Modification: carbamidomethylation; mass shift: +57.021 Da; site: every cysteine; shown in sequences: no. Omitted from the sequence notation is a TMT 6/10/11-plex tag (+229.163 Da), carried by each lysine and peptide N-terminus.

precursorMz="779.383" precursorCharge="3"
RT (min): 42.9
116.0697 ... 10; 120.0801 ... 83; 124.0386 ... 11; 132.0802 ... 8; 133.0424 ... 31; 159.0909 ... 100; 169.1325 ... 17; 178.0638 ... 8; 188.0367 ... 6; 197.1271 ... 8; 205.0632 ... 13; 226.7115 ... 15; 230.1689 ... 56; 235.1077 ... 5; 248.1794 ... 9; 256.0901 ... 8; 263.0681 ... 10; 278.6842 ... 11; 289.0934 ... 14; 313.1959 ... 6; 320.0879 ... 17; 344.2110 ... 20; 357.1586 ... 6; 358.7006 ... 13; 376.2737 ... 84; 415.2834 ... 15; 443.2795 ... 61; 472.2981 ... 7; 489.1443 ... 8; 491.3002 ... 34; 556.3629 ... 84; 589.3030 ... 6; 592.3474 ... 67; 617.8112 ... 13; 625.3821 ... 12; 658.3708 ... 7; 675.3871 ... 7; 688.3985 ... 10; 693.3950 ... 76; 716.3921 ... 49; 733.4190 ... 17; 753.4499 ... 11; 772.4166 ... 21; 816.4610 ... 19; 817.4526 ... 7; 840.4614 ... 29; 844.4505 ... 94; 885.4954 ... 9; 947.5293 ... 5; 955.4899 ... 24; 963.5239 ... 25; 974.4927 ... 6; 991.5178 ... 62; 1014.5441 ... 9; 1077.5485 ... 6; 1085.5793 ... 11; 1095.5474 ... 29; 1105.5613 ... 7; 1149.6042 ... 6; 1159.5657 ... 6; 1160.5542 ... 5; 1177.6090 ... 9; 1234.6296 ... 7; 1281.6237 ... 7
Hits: {"NVLCQFWGM[+15.9949]DFTTDK": "99%"}
Calculated mass: 2335.1383 Da
Marked peaks: imm. F 120.0801; imm. C(cam) 133.0424; imm. W 159.0909; internal GM[+15.9949] 205.0632; cleaved tag 230.1689; internal M[+15.9949]D 263.0681; internal CQ 289.0934; internal GM[+15.9949]D 320.0879; b1 344.2110; y1 376.2737; a2 415.2834; b2 443.2795; y2 491.3002; b3 556.3629; y3 592.3474; y4-H2O 675.3871; a4 688.3985; y4 693.3950; b4 716.3921; a5 816.4610; a5 isotope 817.4526; y5 840.4614; b5 844.4505; y6 955.4899; a6 963.5239; b6-NH3 974.4927; b6 991.5178; y8-CH4SO 1095.5474; y9-CH4SO 1281.6237
Probable co-eluting peptide: EIWNIEACPVP, 2+, precursor 778.90. Ions: y1 116.0697; b2 472.2981; b3 658.3708; b4 772.4166; b5 885.4954; b6 1014.5441; b7 1085.5793

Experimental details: The sample material stems from Arabidopsis thaliana. Sample conditions: material: whole seedlings. The enzyme used for digestion was trypsin. Recorded with HCD fragmentation (instrument: Q Exactive).